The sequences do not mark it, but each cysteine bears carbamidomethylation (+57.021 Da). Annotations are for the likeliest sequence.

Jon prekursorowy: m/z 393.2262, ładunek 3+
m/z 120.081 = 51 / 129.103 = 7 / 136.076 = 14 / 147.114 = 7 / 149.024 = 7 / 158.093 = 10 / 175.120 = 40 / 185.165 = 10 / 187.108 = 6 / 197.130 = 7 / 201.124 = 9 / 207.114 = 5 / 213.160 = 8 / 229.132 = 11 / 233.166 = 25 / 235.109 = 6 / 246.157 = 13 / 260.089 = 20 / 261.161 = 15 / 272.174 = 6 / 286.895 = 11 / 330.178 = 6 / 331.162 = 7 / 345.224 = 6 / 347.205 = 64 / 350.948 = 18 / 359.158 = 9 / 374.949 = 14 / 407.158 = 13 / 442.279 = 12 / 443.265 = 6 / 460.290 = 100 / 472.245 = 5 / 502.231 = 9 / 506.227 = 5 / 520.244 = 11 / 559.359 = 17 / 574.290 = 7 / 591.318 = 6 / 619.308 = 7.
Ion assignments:
y1 +R 175.120
y2 +A 246.157
y3 +T 347.205
y4 +L 460.290
y5 +V 559.359
b2 +LF 261.161
b5 +SGD 520.244
b6 +V 619.308
y1-NH3 158.093
y2-NH3 229.132
y4-H2O 442.279
y4-NH3 443.265
b5-H2O 502.231
a2 233.166
a6 591.318
internal VL-CO 185.165
internal FS-CO 207.114
internal VL 213.160
internal FS 235.109
internal SGD 260.089
internal SGDV 359.158
internal FSGD 407.158
imm(F) 120.081
Putative peptide: LFSGDVVLTAR (99%)
Mods: none
Calculated monoisotopic mass: 1176.6503 Da
Error: +5.5 ppm
Explained intensity: 77%
Bonds covered: 7 of 10
Protein: Carbonyl reductase [NADPH] 1 (CBR1, P16152)
Position in protein: 28-38
Order taken from the database: L1-F2, S3-D5

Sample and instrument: Derived from Homo sapiens. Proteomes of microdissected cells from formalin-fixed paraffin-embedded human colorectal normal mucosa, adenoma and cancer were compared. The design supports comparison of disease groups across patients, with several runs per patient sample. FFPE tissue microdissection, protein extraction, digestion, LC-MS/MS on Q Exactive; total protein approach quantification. Conditions of this sample: material: colorectal tissue, microdissected cells (FFPE); clinical group: cancer. Proteins were cut into peptides with trypsin. Acquired with HCD fragmentation.